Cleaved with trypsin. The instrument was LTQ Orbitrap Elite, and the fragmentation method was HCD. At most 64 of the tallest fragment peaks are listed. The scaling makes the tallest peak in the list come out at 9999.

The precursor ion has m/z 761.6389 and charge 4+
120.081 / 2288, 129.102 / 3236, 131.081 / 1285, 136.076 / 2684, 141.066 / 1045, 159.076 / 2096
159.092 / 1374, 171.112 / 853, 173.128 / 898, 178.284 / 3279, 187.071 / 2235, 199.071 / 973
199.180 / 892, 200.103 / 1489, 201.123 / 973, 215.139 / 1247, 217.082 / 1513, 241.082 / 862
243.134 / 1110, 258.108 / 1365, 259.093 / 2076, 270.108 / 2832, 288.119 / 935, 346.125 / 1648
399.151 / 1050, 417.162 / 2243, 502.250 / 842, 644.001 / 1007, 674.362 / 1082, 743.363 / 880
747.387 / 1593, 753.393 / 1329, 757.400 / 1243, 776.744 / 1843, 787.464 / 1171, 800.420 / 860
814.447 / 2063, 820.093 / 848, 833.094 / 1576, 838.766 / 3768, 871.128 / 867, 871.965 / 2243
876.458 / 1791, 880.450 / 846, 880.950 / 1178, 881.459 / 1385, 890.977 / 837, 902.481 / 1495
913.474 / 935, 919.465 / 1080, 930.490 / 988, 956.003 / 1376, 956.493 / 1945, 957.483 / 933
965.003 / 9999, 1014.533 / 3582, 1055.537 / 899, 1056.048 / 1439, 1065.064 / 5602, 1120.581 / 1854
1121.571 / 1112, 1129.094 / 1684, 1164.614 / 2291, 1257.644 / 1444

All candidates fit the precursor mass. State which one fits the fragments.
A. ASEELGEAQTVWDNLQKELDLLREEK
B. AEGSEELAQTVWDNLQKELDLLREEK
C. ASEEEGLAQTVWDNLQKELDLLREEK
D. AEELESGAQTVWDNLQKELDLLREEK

A, which is ASEELGEAQTVWDNLQKELDLLREEK.

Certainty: 0.99
Peak identities: 129.102 (y1-H2O), 131.081 (a2), 141.066 (b2-H2O), 159.076 (b2), 159.092 (W immonium), 171.112 (int LG), 173.128 (int TV-CO), 187.071 (int GE), 199.071 (int SE-H2O), 200.103 (int AQ), 201.123 (int TV), 215.139 (int EL-CO), 217.082 (int SE), 241.082 (int EE-H2O), 243.134 (int EL), 258.108 (int GEA), 259.093 (int EE), 270.108 (b3-H2O), 288.119 (b3), 346.125 (int SEE), 399.151 (b4-H2O), 417.162 (b4), 776.744 (y19^3+), 787.464 (y6), 814.447 (y13^2+), 838.766 (y21^3+), 871.965 (y14^2+), 876.458 (y22^3+), 880.450 (b23^3+), 902.481 (y7), 919.465 (y23^3+), 956.003 (y15-H2O^2+), 956.493 (y15-NH3^2+), 965.003 (y15^2+), 1014.533 (y16^2+), 1056.048 (y17-H2O^2+), 1065.064 (y17^2+), 1120.581 (y18-NH3^2+), 1129.094 (y18^2+), 1164.614 (y19^2+), 1257.644 (y21^2+)